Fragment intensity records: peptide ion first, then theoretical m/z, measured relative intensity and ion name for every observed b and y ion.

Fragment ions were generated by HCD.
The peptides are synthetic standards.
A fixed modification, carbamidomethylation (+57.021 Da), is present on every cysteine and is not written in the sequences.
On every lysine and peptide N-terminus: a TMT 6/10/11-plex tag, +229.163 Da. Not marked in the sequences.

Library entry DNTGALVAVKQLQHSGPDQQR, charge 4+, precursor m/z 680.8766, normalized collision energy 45
175.119 <37.0> "y1"
303.178 <8.0> "y2"
345.197 <30.0> "b1"
431.236 <60.0> "y3"
459.240 <18.0> "b2"
546.263 <3.0> "y4"
560.288 <13.0> "b3"
583.289 <1.0> "y10++"
617.309 <60.0> "b4"
643.316 <10.0> "y5"
688.346 <100.0> "b5"
700.337 <18.0> "y6"
714.435 <10.0> "b10++"
778.464 <7.0> "b11++"
787.369 <22.0> "y7"
801.430 <43.0> "b6"
835.006 <3.0> "b12++"
899.035 <2.0> "b13++"
900.499 <11.0> "b7"
911.000 <1.0> "y14++"
924.428 <9.0> "y8"
971.536 <8.0> "b8"
1052.487 <3.0> "y9"
1070.604 <3.0> "b9"
1165.571 <2.0> "y10"

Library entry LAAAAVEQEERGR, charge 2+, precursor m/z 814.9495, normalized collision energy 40
175.119 <32.0> "y1"
232.140 <35.0> "y2"
343.254 <100.0> "b1"
388.242 <21.0> "y3"
414.291 <81.0> "b2"
485.328 <68.0> "b3"
517.284 <18.0> "y4"
537.270 <3.0> "y9++"
556.366 <57.0> "b4"
627.403 <67.0> "b5"
643.826 <5.0> "y12++"
699.383 <7.0> "b11++"
726.471 <41.0> "b6"
727.894 <10.0> "b12++"
774.385 <13.0> "y6"
855.514 <25.0> "b7"
903.428 <4.0> "y7"
983.572 <9.0> "b8"
1073.533 <6.0> "y9"
1112.615 <6.0> "b9"
1144.571 <8.0> "y10"
1215.608 <7.0> "y11"
1241.657 <5.0> "b10"
1286.645 <8.0> "y12"

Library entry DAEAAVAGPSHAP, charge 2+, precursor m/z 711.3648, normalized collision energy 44
116.071 <5.0> "y1"
187.108 <3.0> "y2"
324.167 <2.0> "y3"
345.197 <15.0> "b1"
416.234 <9.0> "b2"
545.277 <33.0> "b3"
616.314 <54.0> "b4"
687.351 <100.0> "b5"
786.419 <44.0> "b6"
857.457 <25.0> "b7"
914.478 <23.0> "b8"
1098.563 <3.0> "b10"

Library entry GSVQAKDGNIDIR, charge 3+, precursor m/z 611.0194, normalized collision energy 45
175.119 <46.0> "y1"
287.192 <4.0> "b1"
288.203 <100.0> "y2"
374.224 <13.0> "b2"
403.230 <2.0> "y3"
473.292 <11.0> "b3"
515.326 <3.0> "b6++"
572.840 <6.0> "b7++"
601.351 <16.0> "b4"
658.372 <9.0> "b9++"
672.388 <8.0> "b5"
687.378 <14.0> "y6"
714.914 <1.0> "b10++"
772.428 <3.0> "b11++"
772.933 <2.0> "y12++"
802.405 <2.0> "y7"

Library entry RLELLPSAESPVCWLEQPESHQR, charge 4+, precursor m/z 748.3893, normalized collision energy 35
175.119 <9.0> "y1"
220.622 <2.0> "y3++"
264.138 <1.0> "y4++"
303.178 <7.0> "y2"
314.703 <5.0> "b3++"
371.245 <5.0> "b4++"
377.186 <11.0> "y6++"
386.271 <2.0> "b1"
427.787 <11.0> "b5++"
440.236 <7.0> "y3"
476.313 <4.0> "b6++"
499.355 <1.0> "b2"
519.829 <14.0> "b7++"
527.268 <22.0> "y4"
555.348 <19.0> "b8++"
619.869 <53.0> "b9++"
628.398 <6.0> "b3"
656.311 <11.0> "y5"
663.385 <85.0> "b10++"
711.911 <12.0> "b11++"
741.482 <7.0> "b4"
753.364 <100.0> "y6"
761.446 <51.0> "b12++"
841.461 <49.0> "b13++"
854.566 <25.0> "b5"
881.422 <31.0> "y7"
934.501 <8.0> "b14++"
991.043 <4.0> "b15++"
1010.465 <53.0> "y8"
1038.651 <3.0> "b7"
1055.564 <3.0> "b16++"
1109.688 <4.0> "b8"
1119.593 <2.0> "b17++"
1123.549 <23.0> "y9"
1125.534 <2.0> "y19++"
1238.731 <10.0> "b9"
1309.628 <13.0> "y10"
1325.763 <18.0> "b10"
1469.659 <8.0> "y11"
1521.884 <4.0> "b12"
1665.780 <1.0> "y13"
1681.914 <2.0> "b13"

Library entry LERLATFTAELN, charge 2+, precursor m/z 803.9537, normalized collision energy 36
133.061 <5.0> "y1"
246.145 <6.0> "y2"
343.254 <5.0> "b1"
457.287 <4.0> "b6++"
472.297 <4.0> "b2"
530.821 <8.0> "b7++"
581.345 <30.0> "b8++"
616.864 <31.0> "b9++"
628.398 <2.0> "b3"
681.385 <100.0> "b10++"
737.927 <19.0> "b11++"
812.519 <3.0> "b5"
913.567 <2.0> "b6"
1060.635 <3.0> "b7"
1161.683 <3.0> "b8"
1232.720 <5.0> "b9"
1361.763 <7.0> "b10"

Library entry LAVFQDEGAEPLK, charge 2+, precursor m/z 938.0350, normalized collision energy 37
343.254 <52.0> "b1"
376.276 <59.0> "y1"
414.291 <86.0> "b2"
489.360 <5.0> "y2"
513.360 <59.0> "b3"
586.413 <100.0> "y3"
660.428 <19.0> "b4"
715.455 <11.0> "y4"
786.492 <4.0> "y5"
788.487 <9.0> "b5"
843.514 <12.0> "y6"
903.514 <18.0> "b6"
972.556 <9.0> "y7"
1032.556 <6.0> "b7"
1087.583 <6.0> "y8"
1089.578 <5.0> "b8"
1160.615 <6.0> "b9"
1215.642 <2.0> "y9"
1289.657 <7.0> "b10"
1362.710 <3.0> "y10"

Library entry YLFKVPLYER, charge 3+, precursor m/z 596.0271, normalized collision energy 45
175.119 <100.0> "y1"
304.162 <8.0> "y2"
393.234 <55.0> "b1"
467.225 <9.0> "y3"
505.826 <100.0> "b4++"
506.318 <93.0> "b2"
555.360 <49.0> "b5++"
567.348 <3.0> "y7++"
580.309 <6.0> "y4"
603.886 <3.0> "b6++"
640.882 <4.0> "y8++"
653.386 <27.0> "b3"
660.428 <6.0> "b7++"
677.362 <55.0> "y5"
697.424 <8.0> "y9++"
776.430 <17.0> "y6"
1010.644 <3.0> "b4"
1109.712 <2.0> "b5"
1133.688 <4.0> "y7"
1280.756 <4.0> "y8"
1393.840 <1.0> "y9"